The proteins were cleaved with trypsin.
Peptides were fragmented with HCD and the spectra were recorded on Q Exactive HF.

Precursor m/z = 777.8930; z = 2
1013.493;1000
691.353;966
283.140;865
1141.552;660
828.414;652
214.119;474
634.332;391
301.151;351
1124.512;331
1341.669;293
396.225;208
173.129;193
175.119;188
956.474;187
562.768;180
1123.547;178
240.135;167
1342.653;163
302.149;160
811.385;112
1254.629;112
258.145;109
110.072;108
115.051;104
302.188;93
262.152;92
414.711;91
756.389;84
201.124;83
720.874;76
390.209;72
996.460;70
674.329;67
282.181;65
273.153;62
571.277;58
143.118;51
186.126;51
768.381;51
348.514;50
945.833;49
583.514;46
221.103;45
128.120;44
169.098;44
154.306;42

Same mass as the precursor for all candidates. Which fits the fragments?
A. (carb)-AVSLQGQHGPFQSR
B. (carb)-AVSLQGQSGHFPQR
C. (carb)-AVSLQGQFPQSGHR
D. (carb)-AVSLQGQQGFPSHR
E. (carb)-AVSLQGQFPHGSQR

Final answer: A, (carb)-AVSLQGQHGPFQSR.

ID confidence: highly likely
Fragment matches:
175.119 → y1
262.152 → y2
390.209 → y3
634.332 → y5
691.353 → y6
828.414 → y7
414.711 → y7²⁺
956.474 → y8
1013.493 → y9
1141.552 → y10
571.277 → y10²⁺
1254.629 → y11
1341.669 → y12
720.874 → y13²⁺
115.051 → b1
214.119 → b2
301.151 → b3
674.329 → y6-NH3
811.385 → y7-NH3
996.460 → y9-NH3
1123.547 → y10-H2O
1124.512 → y10-NH3
562.768 → y10-NH3²⁺
283.140 → b3-H2O
396.225 → b4-H2O
186.126 → a2
273.153 → a3
173.129 → int. SL-CO
201.124 → int. SL
302.149 → int. GPF
110.072 → imm. H